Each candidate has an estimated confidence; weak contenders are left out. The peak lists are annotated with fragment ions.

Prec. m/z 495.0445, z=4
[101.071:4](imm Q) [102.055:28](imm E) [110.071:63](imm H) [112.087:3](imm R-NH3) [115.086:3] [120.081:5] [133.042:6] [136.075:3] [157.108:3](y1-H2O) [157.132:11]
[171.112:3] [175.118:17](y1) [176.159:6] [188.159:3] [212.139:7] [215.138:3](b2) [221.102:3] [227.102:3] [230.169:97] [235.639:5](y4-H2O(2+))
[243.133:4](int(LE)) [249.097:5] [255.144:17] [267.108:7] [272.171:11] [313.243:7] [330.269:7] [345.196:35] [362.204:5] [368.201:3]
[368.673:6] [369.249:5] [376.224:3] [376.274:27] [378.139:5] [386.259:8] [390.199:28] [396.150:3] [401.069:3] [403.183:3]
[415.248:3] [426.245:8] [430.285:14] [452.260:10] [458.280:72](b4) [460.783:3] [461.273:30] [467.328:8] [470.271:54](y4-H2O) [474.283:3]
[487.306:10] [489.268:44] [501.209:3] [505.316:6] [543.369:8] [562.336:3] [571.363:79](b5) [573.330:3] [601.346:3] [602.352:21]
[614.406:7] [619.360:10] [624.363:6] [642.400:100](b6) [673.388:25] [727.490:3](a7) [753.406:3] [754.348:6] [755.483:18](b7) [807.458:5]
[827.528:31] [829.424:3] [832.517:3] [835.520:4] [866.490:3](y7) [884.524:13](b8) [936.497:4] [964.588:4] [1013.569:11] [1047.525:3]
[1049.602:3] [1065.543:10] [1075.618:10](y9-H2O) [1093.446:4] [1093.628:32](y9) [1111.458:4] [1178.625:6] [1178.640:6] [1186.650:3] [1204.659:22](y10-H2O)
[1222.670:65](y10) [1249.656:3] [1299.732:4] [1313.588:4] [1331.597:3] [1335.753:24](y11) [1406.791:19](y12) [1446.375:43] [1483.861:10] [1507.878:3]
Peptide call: TLSRLALEARQLHIAER (probable, 90%)
PTMs: none | Elemental formula: C85H149N29O25 | Error: +10.6 ppm | Matched intensity: 46% | Bond coverage: 8 of 16 | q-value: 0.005 | Protein match: Intraflagellar transport protein 172 homolog (NEMVEDRAFT_v1g169781, A7SES7) | Residues: 628-644 | Species: Nematostella vectensis | Observed mass: 1976.149 Da | Order not shown by the fragments: T1-L2, S3-R4, A9-R10, Q11-E16

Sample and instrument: This sample is of Nematostella vectensis origin. Proteins were subjected to digestion with trypsin. The mass spectrometer used for acquisition was Q Exactive.